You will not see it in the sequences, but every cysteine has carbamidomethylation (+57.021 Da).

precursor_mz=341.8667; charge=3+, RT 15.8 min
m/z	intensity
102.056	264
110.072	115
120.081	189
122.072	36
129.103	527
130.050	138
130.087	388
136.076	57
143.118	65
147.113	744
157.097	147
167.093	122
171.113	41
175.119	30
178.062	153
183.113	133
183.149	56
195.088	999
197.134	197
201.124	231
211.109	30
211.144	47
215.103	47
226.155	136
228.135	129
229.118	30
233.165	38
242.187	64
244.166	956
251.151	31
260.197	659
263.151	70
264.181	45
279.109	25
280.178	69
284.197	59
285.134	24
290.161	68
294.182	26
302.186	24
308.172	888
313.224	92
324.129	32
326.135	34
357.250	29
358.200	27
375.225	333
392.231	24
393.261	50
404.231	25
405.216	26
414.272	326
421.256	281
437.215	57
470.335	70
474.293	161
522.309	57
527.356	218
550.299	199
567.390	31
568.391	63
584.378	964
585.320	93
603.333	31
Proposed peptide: GHILEVDIK
ID confidence: secure
Formula: C46H78N12O14
Error: +2.2 ppm
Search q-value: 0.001
Species: Plasmodium falciparum
Observed mass: 1022.578 Da
Residues the ladder does not order: G1-H2
Marked peaks:
b2+ 195.088
b3+ 308.172
y1+ 147.113
y2+ 260.197
y1-H2O+ 129.103
y1-NH3+ 130.087
y3+ 375.225
b4+ 421.256
Imm-E 102.056
internal EV-CO 201.124
b5+ 550.299
y4+ 474.293
a2+ 167.093
Imm-H 110.072
y5-H2O+ 585.320
a3+ 280.178
b3-H2O+ 290.161
y2-H2O+ 242.187
a4+ 393.261
internal VD 215.103
y5+ 603.333
internal HI 251.151
internal EV-H2O 211.109
internal EV 229.118
y3-NH3+ 358.200

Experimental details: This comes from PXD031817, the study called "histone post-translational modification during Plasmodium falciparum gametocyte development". The specimen is from Plasmodium falciparum 3D7. Digestion: trypsin. These spectra were measured on Q Exactive Plus.